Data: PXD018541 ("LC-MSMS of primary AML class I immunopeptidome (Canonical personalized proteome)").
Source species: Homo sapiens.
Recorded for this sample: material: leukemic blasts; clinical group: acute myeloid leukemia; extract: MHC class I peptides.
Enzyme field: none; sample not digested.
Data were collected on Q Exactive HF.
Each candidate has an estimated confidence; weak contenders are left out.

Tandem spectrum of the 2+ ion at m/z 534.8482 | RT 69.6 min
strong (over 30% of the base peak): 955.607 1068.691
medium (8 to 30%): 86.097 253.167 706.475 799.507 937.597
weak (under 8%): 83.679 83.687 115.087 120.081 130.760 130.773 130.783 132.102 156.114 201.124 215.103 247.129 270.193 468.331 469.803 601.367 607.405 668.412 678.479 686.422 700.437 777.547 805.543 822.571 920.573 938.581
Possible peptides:
  LRVVRVVDL	very high, 99%
Mods: none
Elemental formula: C48H89N15O12
Share of listed intensity explained: 91%
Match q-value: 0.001
Protein: F-box only protein 38 (FBXO38, Q6PIJ6)
Position in protein: 68-76
Taxon: Homo sapiens
Observed mass: 1067.682 Da
Order not fixed by the main ion series: R5-V7
Assignments:
86.097	L/I immonium
132.102	y1
215.103	VD internal
247.129	y2
253.167	b2-NH3
270.193	b2
468.331	b4
601.367	y5
607.405	b5-NH3
700.437	y6
706.475	b6-NH3
799.507	y7
805.543	b7-NH3
822.571	b7
920.573	b8-NH3
937.597	b8
938.581	y8-NH3
955.607	y8
1068.691	prec